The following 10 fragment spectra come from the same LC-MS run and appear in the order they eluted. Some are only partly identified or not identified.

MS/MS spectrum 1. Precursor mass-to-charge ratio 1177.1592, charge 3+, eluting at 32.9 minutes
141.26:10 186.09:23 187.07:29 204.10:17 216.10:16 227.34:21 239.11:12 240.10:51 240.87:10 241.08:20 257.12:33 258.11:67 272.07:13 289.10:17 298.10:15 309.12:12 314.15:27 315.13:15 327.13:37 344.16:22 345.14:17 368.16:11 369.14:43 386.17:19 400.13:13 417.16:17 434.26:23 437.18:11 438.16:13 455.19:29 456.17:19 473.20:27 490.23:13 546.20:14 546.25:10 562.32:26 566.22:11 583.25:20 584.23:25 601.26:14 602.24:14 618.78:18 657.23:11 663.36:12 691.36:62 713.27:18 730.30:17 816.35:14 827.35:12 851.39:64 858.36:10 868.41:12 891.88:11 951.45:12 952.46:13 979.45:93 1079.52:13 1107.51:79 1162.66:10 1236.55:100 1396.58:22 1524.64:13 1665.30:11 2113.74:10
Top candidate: [TMTpro]-EQEC[Carbamidomethyl]QQEC[Carbamidomethyl]QQESQQESQQESQQEQQG
Reliability: strong, 90%
Elemental formula: C129[13C]7H214N42[15N]2O62S2
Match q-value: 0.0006
Peak assignments:
141.26 10 ?
186.09 23 y(2)-H2O
187.07 29 y(2)-NH3
204.10 17 y(2)
216.10 16 ?
227.34 21 ?
239.11 12 ?
240.10 51 ?
240.87 10 ?
241.08 20 ?
257.12 33 ?
258.11 67 ?
272.07 13 ?
289.10 17 ?
298.10 15 ?
309.12 12 ?
314.15 27 y(3)-H2O
315.13 15 y(3)-NH3
327.13 37 int. QES-H2O
344.16 22 int. SQQ
345.14 17 int. QES
368.16 11 int. QQE-H2O
369.14 43 ?
386.17 19 int. QQE
400.13 13 ?
417.16 17 int. C[Carbamidomethyl]QQ
434.26 23 b(1)
437.18 11 ?
438.16 13 ?
455.19 29 ?
456.17 19 ?
473.20 27 int. QQES
490.23 13 ?
546.20 14 int. QEC[Carbamidomethyl]Q
546.25 10 ?
562.32 26 b(2)
566.22 11 ?
583.25 20 ?
584.23 25 ?
601.26 14 ?
602.24 14 ?
618.78 18 ?
657.23 11 ?
663.36 12 a(3)
691.36 62 b(3)
713.27 18 ?
730.30 17 ?
816.35 14 ?
827.35 12 ?
851.39 64 b(4)
858.36 10 ?
868.41 12 ?
891.88 11 ?
951.45 12 a(5)
952.46 13 a(5) 13C
979.45 93 b(5)
1079.52 13 a(6)
1107.51 79 b(6)
1162.66 10 ?
1236.55 100 b(7)
1396.58 22 b(8)
1524.64 13 b(9)
1665.30 11 ?
2113.74 10 ?

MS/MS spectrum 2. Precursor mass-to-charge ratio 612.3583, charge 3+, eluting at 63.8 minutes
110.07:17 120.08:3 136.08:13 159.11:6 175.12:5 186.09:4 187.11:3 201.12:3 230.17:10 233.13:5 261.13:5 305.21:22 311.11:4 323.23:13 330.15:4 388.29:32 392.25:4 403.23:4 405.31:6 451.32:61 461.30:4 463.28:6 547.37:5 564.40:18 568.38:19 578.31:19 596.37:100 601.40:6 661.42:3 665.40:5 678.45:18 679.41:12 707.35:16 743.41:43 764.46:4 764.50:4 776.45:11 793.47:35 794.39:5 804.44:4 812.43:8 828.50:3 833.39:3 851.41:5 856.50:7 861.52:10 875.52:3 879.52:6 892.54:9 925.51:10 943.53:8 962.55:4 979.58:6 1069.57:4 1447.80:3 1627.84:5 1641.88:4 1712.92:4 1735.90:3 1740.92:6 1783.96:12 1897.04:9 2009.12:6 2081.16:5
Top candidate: K[TMTpro]YM[Oxidation]LSVDNLK[TMTpro]
Reliability: strong, 90%
Other possibilities: [TMTpro]-KYM[Oxidation]LSVDNLK[TMTpro] [very weak, 5%]
Elemental formula: C70[13C]14H141N15[15N]4O23S
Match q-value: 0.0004
Peak assignments for the leading candidate:
110.07 17 ?
120.08 3 ?
136.08 13 Imm-Y
159.11 6 int. SV-CO
175.12 5 ?
186.09 4 ?
187.11 3 int. SV
201.12 3 int. LS
230.17 10 ?
233.13 5 int. M[Oxidation]L-CO
261.13 5 int. M[Oxidation]L
305.21 22 tag ion
311.11 4 int. YM[Oxidation]
323.23 13 ?
330.15 4 ?
388.29 32 ?
392.25 4 ?
403.23 4 ?
405.31 6 a(1)
451.32 61 y(1)
461.30 4 ?
463.28 6 ?
547.37 5 ?
564.40 18 y(2)
568.38 19 a(2)
578.31 19 ?
596.37 100 b(2)
601.40 6 ?
661.42 3 y(3)-NH3
665.40 5 ?
678.45 18 y(3)
679.41 12 b(3)-CH4SO
707.35 16 ?
743.41 43 b(3)
764.46 4 ?
764.50 4 ?
776.45 11 y(4)-NH3
793.47 35 y(4)
794.39 5 ?
804.44 4 ?
812.43 8 ?
828.50 3 a(4)
833.39 3 ?
851.41 5 ?
856.50 7 b(4)
861.52 10 ?
875.52 3 y(5)-NH3
879.52 6 b(5)-CH4SO
892.54 9 y(5)
925.51 10 b(5)-H2O
943.53 8 b(5)
962.55 4 y(6)-NH3
979.58 6 y(6)
1069.57 4 ?
1447.80 3 ?
1627.84 5 ?
1641.88 4 ?
1712.92 4 ?
1735.90 3 ?
1740.92 6 ?
1783.96 12 ?
1897.04 9 ?
2009.12 6 ?
2081.16 5 ?

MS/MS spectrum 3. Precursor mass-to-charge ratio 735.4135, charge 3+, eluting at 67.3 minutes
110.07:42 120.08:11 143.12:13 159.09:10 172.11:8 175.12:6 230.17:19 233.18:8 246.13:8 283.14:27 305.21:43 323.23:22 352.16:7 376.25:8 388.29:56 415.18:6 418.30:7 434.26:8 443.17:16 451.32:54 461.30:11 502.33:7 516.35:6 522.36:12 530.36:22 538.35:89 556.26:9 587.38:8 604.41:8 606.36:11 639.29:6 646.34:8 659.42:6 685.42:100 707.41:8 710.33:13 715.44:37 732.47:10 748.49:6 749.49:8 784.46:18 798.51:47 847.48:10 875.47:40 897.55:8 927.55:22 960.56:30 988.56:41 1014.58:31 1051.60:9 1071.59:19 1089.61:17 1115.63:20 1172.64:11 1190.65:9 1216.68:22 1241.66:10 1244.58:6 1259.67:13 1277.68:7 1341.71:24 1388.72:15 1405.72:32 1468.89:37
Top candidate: K[TMTpro]PGQC[Carbamidomethyl]ITTSELFSK[TMTpro]
Reliability: very strong, 99%
Elemental formula: C85[13C]14H164N20[15N]4O29S
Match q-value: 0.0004
Peak assignments:
110.07 42 ?
120.08 11 Imm-F
143.12 13 ?
159.09 10 ?
172.11 8 ?
175.12 6 ?
230.17 19 ?
233.18 8 ?
246.13 8 ?
283.14 27 int. PGQ
305.21 43 tag ion
323.23 22 ?
352.16 7 ?
376.25 8 ?
388.29 56 ?
415.18 6 ?
418.30 7 ?
434.26 8 ?
443.17 16 int. PGQC[Carbamidomethyl]
451.32 54 y(1)
461.30 11 ?
502.33 7 ?
516.35 6 ?
522.36 12 ?
530.36 22 b(2)
538.35 89 y(2)
556.26 9 int. PGQC[Carbamidomethyl]I
587.38 8 b(3)
604.41 8 ?
606.36 11 ?
639.29 6 ?
646.34 8 ?
659.42 6 ?
685.42 100 y(3)
707.41 8 ?
710.33 13 ?
715.44 37 b(4)
732.47 10 ?
748.49 6 ?
749.49 8 ?
784.46 18 ?
798.51 47 y(4)
847.48 10 a(5)
875.47 40 b(5)
897.55 8 ?
927.55 22 y(5)
960.56 30 a(6)
988.56 41 b(6)
1014.58 31 y(6)
1051.60 9 ?
1071.59 19 b(7)-H2O
1089.61 17 b(7)
1115.63 20 y(7)
1172.64 11 b(8)-H2O
1190.65 9 b(8)
1216.68 22 y(8)
1241.66 10 ?
1244.58 6 ?
1259.67 13 b(9)-H2O
1277.68 7 b(9)
1341.71 24 ?
1388.72 15 b(10)-H2O
1405.72 32 ?
1468.89 37 ?

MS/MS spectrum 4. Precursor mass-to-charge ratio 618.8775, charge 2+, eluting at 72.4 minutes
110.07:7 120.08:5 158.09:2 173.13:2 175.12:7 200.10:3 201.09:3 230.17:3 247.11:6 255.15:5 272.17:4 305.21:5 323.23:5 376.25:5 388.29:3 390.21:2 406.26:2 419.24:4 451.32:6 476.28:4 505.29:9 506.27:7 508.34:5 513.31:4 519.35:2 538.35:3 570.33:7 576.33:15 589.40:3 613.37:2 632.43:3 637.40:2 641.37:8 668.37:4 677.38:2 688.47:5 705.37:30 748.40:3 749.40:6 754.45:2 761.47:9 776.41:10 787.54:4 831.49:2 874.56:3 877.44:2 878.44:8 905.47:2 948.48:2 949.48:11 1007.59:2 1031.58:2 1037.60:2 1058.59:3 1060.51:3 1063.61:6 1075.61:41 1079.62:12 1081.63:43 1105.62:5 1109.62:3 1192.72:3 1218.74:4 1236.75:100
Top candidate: [TMTpro]-TILEITSR
Reliability: moderate, 70%
Other possibilities: something unlisted [very weak, 30%]
Peak assignments:
110.07 7 ?
120.08 5 ?
158.09 2 y(1)-NH3
173.13 2 ?
175.12 7 y(1)
200.10 3 ?
201.09 3 ?
230.17 3 ?
247.11 6 ?
255.15 5 ?
272.17 4 ?
305.21 5 tag ion
323.23 5 ?
376.25 5 ?
388.29 3 ?
390.21 2 ?
406.26 2 b(1)
419.24 4 ?
451.32 6 ?
476.28 4 y(4)
505.29 9 ?
506.27 7 ?
508.34 5 ?
513.31 4 ?
519.35 2 b(2)
538.35 3 ?
570.33 7 ?
576.33 15 ?
589.40 3 ?
613.37 2 ?
632.43 3 b(3)
637.40 2 ?
641.37 8 ?
668.37 4 ?
677.38 2 ?
688.47 5 ?
705.37 30 ?
748.40 3 ?
749.40 6 ?
754.45 2 ?
761.47 9 b(4)
776.41 10 ?
787.54 4 ?
831.49 2 y(7)
874.56 3 b(5)
877.44 2 ?
878.44 8 ?
905.47 2 ?
948.48 2 ?
949.48 11 ?
1007.59 2 ?
1031.58 2 ?
1037.60 2 ?
1058.59 3 ?
1060.51 3 ?
1063.61 6 ?
1075.61 41 ?
1079.62 12 ?
1081.63 43 ?
1105.62 5 ?
1109.62 3 ?
1192.72 3 ?
1218.74 4 ?
1236.75 100 parent

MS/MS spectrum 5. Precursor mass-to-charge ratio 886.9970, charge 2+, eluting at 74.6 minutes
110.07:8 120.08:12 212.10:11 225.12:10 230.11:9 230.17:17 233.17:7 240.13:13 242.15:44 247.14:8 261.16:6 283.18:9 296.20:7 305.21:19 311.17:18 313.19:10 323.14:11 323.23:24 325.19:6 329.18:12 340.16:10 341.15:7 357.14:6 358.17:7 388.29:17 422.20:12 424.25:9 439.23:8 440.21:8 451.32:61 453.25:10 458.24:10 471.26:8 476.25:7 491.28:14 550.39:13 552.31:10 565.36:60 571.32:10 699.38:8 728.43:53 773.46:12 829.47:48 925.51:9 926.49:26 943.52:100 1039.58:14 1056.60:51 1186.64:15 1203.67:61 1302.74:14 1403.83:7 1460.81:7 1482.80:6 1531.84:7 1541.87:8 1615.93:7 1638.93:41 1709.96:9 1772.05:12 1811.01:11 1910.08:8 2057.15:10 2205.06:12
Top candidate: LQAGTVFINTYNK[TMTpro]
Reliability: very strong, 99%
Elemental formula: C75[13C]7H130N18[15N]2O23
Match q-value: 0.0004
Peak assignments:
110.07 8 ?
120.08 12 Imm-F
212.10 11 int. AGT-H2O
225.12 10 b(2)-NH3
230.11 9 int. AGT
230.17 17 ?
233.17 7 int. FI-CO
240.13 13 ?
242.15 44 b(2)
247.14 8 int. VF
261.16 6 int. FI
283.18 9 ?
296.20 7 ?
305.21 19 tag ion
311.17 18 int. INT-H2O
313.19 10 b(3)
323.14 11 ?
323.23 24 ?
325.19 6 ?
329.18 12 int. INT
340.16 10 ?
341.15 7 ?
357.14 6 ?
358.17 7 int. QAGT
388.29 17 ?
422.20 12 ?
424.25 9 ?
439.23 8 ?
440.21 8 ?
451.32 61 y(1)
453.25 10 b(5)-H2O
458.24 10 ?
471.26 8 b(5)
476.25 7 int. FINT
491.28 14 ?
550.39 13 ?
552.31 10 b(6)-H2O
565.36 60 y(2)
571.32 10 ?
699.38 8 b(7)-H2O
728.43 53 y(3)
773.46 12 ?
829.47 48 y(4)
925.51 9 y(5)-H2O
926.49 26 y(5)-NH3
943.52 100 y(5)
1039.58 14 y(6)-NH3
1056.60 51 y(6)
1186.64 15 y(7)-NH3
1203.67 61 y(7)
1302.74 14 y(8)
1403.83 7 ?
1460.81 7 y(10)
1482.80 6 ?
1531.84 7 y(11)
1541.87 8 ?
1615.93 7 ?
1638.93 41 ?
1709.96 9 ?
1772.05 12 ?
1811.01 11 ?
1910.08 8 ?
2057.15 10 ?
2205.06 12 ?

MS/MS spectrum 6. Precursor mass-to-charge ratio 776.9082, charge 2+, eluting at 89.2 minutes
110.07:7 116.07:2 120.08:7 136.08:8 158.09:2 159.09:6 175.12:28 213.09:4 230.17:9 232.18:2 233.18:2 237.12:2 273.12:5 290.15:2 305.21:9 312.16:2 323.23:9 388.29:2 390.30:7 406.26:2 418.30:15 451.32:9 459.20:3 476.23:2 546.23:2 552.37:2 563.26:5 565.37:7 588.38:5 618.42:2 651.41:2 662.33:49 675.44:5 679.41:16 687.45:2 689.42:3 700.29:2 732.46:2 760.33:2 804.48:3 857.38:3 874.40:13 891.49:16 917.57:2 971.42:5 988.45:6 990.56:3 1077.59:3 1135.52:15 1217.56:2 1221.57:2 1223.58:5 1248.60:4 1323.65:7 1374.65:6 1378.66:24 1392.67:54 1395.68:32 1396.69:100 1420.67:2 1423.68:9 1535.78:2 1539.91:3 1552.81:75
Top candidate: [TMTpro]-LFNPDVSWDR
Reliability: very strong, 99%
Elemental formula: C65[13C]7H106N16[15N]2O20
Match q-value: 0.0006
Peak assignments:
110.07 7 ?
116.07 2 ?
120.08 7 Imm-F
136.08 8 ?
158.09 2 y(1)-NH3
159.09 6 Imm-W
175.12 28 y(1)
213.09 4 ?
230.17 9 ?
232.18 2 ?
233.18 2 ?
237.12 2 ?
273.12 5 y(2)-NH3
290.15 2 y(2)
305.21 9 tag ion
312.16 2 int. PDV
323.23 9 ?
388.29 2 ?
390.30 7 a(1)
406.26 2 ?
418.30 15 b(1)
451.32 9 ?
459.20 3 y(3)-NH3
476.23 2 y(3)
546.23 2 y(4)-NH3
552.37 2 ?
563.26 5 y(4)
565.37 7 b(2)
588.38 5 ?
618.42 2 ?
651.41 2 a(3)
662.33 49 y(5)
675.44 5 ?
679.41 16 b(3)
687.45 2 ?
689.42 3 ?
700.29 2 int. PDVSWD
732.46 2 ?
760.33 2 y(6)-NH3
804.48 3 ?
857.38 3 y(7)-NH3
874.40 13 y(7)
891.49 16 b(5)
917.57 2 ?
971.42 5 y(8)-NH3
988.45 6 y(8)
990.56 3 b(6)
1077.59 3 b(7)
1135.52 15 y(9)
1217.56 2 ?
1221.57 2 ?
1223.58 5 ?
1248.60 4 ?
1323.65 7 ?
1374.65 6 ?
1378.66 24 ?
1392.67 54 ?
1395.68 32 ?
1396.69 100 ?
1420.67 2 ?
1423.68 9 ?
1535.78 2 ?
1539.91 3 ?
1552.81 75 parent

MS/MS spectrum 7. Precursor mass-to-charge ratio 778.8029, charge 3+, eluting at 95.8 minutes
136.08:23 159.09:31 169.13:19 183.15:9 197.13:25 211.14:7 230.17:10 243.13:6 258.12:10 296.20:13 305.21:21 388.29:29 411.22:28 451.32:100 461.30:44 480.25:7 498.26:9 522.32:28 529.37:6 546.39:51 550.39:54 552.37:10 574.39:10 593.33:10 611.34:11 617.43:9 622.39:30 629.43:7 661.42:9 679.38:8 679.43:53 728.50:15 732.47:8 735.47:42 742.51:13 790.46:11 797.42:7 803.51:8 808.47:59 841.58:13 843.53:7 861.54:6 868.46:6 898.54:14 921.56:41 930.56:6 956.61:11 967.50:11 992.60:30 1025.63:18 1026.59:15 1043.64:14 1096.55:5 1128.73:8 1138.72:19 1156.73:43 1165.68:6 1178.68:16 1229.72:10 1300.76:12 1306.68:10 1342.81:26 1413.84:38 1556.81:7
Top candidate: IK[TMTpro]PVVDSLWALEEVK[TMTpro]
Reliability: very strong, 99%
Elemental formula: C97[13C]14H182N20[15N]4O29
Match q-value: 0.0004
Peak assignments:
136.08 23 ?
159.09 31 Imm-W
169.13 19 int. PV-CO
183.15 9 ?
197.13 25 int. PV
211.14 7 ?
230.17 10 ?
243.13 6 int. LE
258.12 10 int. WA
296.20 13 int. PVV
305.21 21 tag ion
388.29 29 ?
411.22 28 int. PVVD
451.32 100 y(1)
461.30 44 ?
480.25 7 ?
498.26 9 int. PVVDS
522.32 28 b(7)++
529.37 6 b(2)-NH3
546.39 51 b(2)
550.39 54 y(2)
552.37 10 ?
574.39 10 ?
593.33 10 ?
611.34 11 int. PVVDSL
617.43 9 ?
622.39 30 ?
629.43 7 int. K[TMTpro]PV
661.42 9 y(3)-H2O
679.38 8 ?
679.43 53 y(3)
728.50 15 int. K[TMTpro]PVV
732.47 8 ?
735.47 42 ?
742.51 13 b(4)
790.46 11 y(4)-H2O
797.42 7 ?
803.51 8 ?
808.47 59 y(4)
841.58 13 b(5)
843.53 7 ?
861.54 6 ?
868.46 6 ?
898.54 14 ?
921.56 41 y(5)
930.56 6 ?
956.61 11 b(6)
967.50 11 ?
992.60 30 y(6)
1025.63 18 b(7)-H2O
1026.59 15 ?
1043.64 14 b(7)
1096.55 5 ?
1128.73 8 a(8)
1138.72 19 b(8)-H2O
1156.73 43 b(8)
1165.68 6 ?
1178.68 16 y(7)
1229.72 10 ?
1300.76 12 ?
1306.68 10 ?
1342.81 26 b(9)
1413.84 38 b(10)
1556.81 7 ?

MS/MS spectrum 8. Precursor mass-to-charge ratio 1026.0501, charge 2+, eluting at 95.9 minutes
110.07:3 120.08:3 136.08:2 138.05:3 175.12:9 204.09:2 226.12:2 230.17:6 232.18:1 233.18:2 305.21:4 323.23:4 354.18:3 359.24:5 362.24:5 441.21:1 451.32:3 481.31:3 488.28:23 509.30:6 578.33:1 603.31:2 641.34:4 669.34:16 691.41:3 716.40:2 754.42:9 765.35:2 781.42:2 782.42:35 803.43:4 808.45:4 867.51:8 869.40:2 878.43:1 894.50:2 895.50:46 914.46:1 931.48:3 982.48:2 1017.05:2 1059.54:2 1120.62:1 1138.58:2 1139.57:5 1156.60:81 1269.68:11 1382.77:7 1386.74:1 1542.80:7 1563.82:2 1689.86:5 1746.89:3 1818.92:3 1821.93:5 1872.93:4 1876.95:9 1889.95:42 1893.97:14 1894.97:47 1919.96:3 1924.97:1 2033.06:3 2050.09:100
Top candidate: [TMTpro]-GFC[Carbamidomethyl]LIPQQSIN[Deamidated]EAIR
Reliability: very strong, 99%
Elemental formula: C84[13C]7H148N22[15N]2O27S
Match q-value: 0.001
Peak assignments:
110.07 3 ?
120.08 3 Imm-F
136.08 2 ?
138.05 3 ?
175.12 9 y(1)
204.09 2 ?
226.12 2 int. PQ
230.17 6 ?
232.18 1 ?
233.18 2 ?
305.21 4 tag ion
323.23 4 ?
354.18 3 int. PQQ
359.24 5 y(3)
362.24 5 b(1)
441.21 1 int. PQQS
451.32 3 ?
481.31 3 a(2)
488.28 23 y(4)
509.30 6 b(2)
578.33 1 ?
603.31 2 y(5)
641.34 4 a(3)
669.34 16 b(3)
691.41 3 ?
716.40 2 y(6)
754.42 9 a(4)
765.35 2 ?
781.42 2 ?
782.42 35 b(4)
803.43 4 y(7)
808.45 4 ?
867.51 8 a(5)
869.40 2 ?
878.43 1 ?
894.50 2 ?
895.50 46 b(5)
914.46 1 y(8)-NH3
931.48 3 y(8)
982.48 2 ?
1017.05 2 parent-H2O++
1059.54 2 y(9)
1120.62 1 b(7)
1138.58 2 y(10)-H2O
1139.57 5 y(10)-NH3
1156.60 81 y(10)
1269.68 11 y(11)
1382.77 7 y(12)
1386.74 1 ?
1542.80 7 y(13)
1563.82 2 b(11)
1689.86 5 y(14)
1746.89 3 ?
1818.92 3 ?
1821.93 5 ?
1872.93 4 ?
1876.95 9 ?
1889.95 42 ?
1893.97 14 ?
1894.97 47 ?
1919.96 3 ?
1924.97 1 ?
2033.06 3 ?
2050.09 100 ?

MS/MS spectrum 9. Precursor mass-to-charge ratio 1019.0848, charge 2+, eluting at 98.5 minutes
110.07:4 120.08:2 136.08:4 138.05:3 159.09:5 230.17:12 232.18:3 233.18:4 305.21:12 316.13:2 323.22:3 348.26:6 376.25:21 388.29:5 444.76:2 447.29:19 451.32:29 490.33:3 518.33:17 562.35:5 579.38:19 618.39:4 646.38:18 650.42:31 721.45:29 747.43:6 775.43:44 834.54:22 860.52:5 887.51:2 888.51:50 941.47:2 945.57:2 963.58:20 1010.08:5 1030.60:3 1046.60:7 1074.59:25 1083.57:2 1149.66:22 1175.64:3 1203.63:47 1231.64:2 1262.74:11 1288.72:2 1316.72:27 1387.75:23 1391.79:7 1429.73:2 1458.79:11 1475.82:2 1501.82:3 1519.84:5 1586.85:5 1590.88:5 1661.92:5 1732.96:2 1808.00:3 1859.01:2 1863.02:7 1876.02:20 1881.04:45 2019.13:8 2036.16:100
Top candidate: [TMTpro]-AAAQELWELAAQK[TMTpro]
Reliability: very strong, 99%
Elemental formula: C80[13C]14H151N19[15N]4O26
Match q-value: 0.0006
Peak assignments:
110.07 4 ?
120.08 2 ?
136.08 4 ?
138.05 3 ?
159.09 5 Imm-W
230.17 12 ?
232.18 3 ?
233.18 4 ?
305.21 12 tag ion
316.13 2 int. WE
323.22 3 ?
348.26 6 a(1)
376.25 21 b(1)
388.29 5 ?
444.76 2 ?
447.29 19 b(2)
451.32 29 y(1)
490.33 3 a(3)
518.33 17 b(3)
562.35 5 y(2)-NH3
579.38 19 y(2)
618.39 4 a(4)
646.38 18 b(4)
650.42 31 y(3)
721.45 29 y(4)
747.43 6 a(5)
775.43 44 b(5)
834.54 22 y(5)
860.52 5 a(6)
887.51 2 ?
888.51 50 b(6)
941.47 2 ?
945.57 2 y(6)-H2O
963.58 20 y(6)
1010.08 5 parent-H2O++
1030.60 3 ?
1046.60 7 a(7)
1074.59 25 b(7)
1083.57 2 ?
1149.66 22 y(7)
1175.64 3 a(8)
1203.63 47 b(8)
1231.64 2 ?
1262.74 11 y(8)
1288.72 2 a(9)
1316.72 27 b(9)
1387.75 23 b(10)
1391.79 7 y(9)
1429.73 2 ?
1458.79 11 b(11)
1475.82 2 ?
1501.82 3 ?
1519.84 5 y(10)
1586.85 5 b(12)
1590.88 5 y(11)
1661.92 5 y(12)
1732.96 2 ?
1808.00 3 ?
1859.01 2 ?
1863.02 7 ?
1876.02 20 ?
1881.04 45 ?
2019.13 8 ?
2036.16 100 ?

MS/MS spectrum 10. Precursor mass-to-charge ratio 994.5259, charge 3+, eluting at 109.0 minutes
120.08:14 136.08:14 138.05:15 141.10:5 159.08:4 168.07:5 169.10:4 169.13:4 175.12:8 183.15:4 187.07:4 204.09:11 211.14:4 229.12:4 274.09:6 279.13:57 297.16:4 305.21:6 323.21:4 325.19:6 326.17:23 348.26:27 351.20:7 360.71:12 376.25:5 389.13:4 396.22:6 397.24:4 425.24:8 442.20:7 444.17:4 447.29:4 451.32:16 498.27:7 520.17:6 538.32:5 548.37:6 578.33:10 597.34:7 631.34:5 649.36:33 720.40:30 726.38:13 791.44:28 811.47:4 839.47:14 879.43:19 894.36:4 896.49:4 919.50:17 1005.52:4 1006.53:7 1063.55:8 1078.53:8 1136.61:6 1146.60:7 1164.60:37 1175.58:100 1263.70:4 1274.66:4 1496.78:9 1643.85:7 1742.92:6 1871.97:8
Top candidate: [TMTpro]-AAMAAAQSGTPGPVFVELPLDVLYPY
Reliability: strong, 90%
Elemental formula: C133[13C]7H214N28[15N]2O39S
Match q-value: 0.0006
Peak assignments:
120.08 14 Imm-F
136.08 14 Imm-Y
138.05 15 ?
141.10 5 ?
159.08 4 int. GT
168.07 5 ?
169.10 4 ?
169.13 4 ?
175.12 8 ?
183.15 4 int. LP-CO
187.07 4 ?
204.09 11 ?
211.14 4 int. LP
229.12 4 int. VE
274.09 6 ?
279.13 57 y(2)
297.16 4 ?
305.21 6 tag ion
323.21 4 ?
325.19 6 ?
326.17 23 int. PLD
348.26 27 a(1)
351.20 7 int. PGPV
360.71 12 ?
376.25 5 b(1)
389.13 4 ?
396.22 6 ?
397.24 4 ?
425.24 8 int. PLDV
442.20 7 y(3)
444.17 4 ?
447.29 4 b(2)
451.32 16 ?
498.27 7 int. PGPVF
520.17 6 ?
538.32 5 int. PLDVL
548.37 6 ?
578.33 10 b(3)
597.34 7 int. PGPVFV
631.34 5 ?
649.36 33 b(4)
720.40 30 b(5)
726.38 13 ?
791.44 28 b(6)
811.47 4 ?
839.47 14 ?
879.43 19 ?
894.36 4 ?
896.49 4 ?
919.50 17 b(7)
1005.52 4 ?
1006.53 7 b(8)
1063.55 8 b(9)
1078.53 8 ?
1136.61 6 a(10)
1146.60 7 b(10)-H2O
1164.60 37 b(10)
1175.58 100 ?
1263.70 4 ?
1274.66 4 ?
1496.78 9 b(14)-H2O
1643.85 7 b(15)-H2O
1742.92 6 b(16)-H2O
1871.97 8 b(17)-H2O

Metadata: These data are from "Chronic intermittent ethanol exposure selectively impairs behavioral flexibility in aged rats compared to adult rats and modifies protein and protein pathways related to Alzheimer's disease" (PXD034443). The specimen is from Rattus norvegicus. Conditions of this sample: material: hippocampus; time: young adult (8 weeks old at start); tmt mix: ethanol gavage and water gavage rats; fraction: 7. Digest: trypsin. The data come from Q Exactive HF.